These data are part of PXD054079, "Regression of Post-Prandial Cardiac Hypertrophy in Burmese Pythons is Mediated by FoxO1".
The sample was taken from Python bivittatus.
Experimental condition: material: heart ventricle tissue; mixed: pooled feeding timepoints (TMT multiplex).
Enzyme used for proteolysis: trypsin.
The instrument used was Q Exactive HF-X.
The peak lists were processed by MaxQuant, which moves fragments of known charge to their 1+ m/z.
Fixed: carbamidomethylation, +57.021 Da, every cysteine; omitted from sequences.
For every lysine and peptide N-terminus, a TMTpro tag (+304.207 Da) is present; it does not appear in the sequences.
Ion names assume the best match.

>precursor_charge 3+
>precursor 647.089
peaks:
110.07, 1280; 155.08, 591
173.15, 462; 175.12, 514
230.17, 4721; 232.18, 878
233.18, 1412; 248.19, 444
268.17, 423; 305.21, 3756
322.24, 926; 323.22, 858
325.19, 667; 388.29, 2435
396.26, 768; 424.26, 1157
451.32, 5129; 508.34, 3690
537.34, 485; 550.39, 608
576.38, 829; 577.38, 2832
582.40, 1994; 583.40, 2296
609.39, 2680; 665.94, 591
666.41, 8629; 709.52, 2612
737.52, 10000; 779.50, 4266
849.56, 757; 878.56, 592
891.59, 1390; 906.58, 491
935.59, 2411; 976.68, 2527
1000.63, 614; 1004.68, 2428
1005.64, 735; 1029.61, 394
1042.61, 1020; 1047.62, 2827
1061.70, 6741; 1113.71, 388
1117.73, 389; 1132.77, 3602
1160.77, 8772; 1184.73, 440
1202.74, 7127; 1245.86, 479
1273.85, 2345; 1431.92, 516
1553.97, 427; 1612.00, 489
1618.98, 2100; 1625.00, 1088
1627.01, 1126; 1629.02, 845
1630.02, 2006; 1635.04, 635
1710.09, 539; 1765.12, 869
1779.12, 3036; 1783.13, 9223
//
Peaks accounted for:
- 451.32: y1
- 508.34: y2
- 609.39: y3
- 666.41: y4
- 779.50: y5
- 878.56: y6
- 935.59: y7
- 1202.74: y10
- 737.52: b1
- 891.59: b3
- 1004.68: b4
- 1061.70: b5
- 1160.77: b6
- 1273.85: b7
- 665.94: b8++
- 1431.92: b9
- 1184.73: y10-H2O
- 709.52: a1
- 976.68: a4
- 1132.77: a6
- 1245.86: a7
- 155.08: internal-PG
- 268.17: internal-PGI
- 325.19: internal-PGIG
- 424.26: internal-PGIGV
- 537.34: internal-PGIGVI
- 305.21: whole tag
Peptide call: KPGIGVIGTGK 0.99
Mods: only the fixed ones
Molecular formula: C70[13C]21H158N16[15N]6O22
Intensity explained: 61%
Bond coverage: 9 of 10
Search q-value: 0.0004
Order not fixed by the main ion series: P2-G3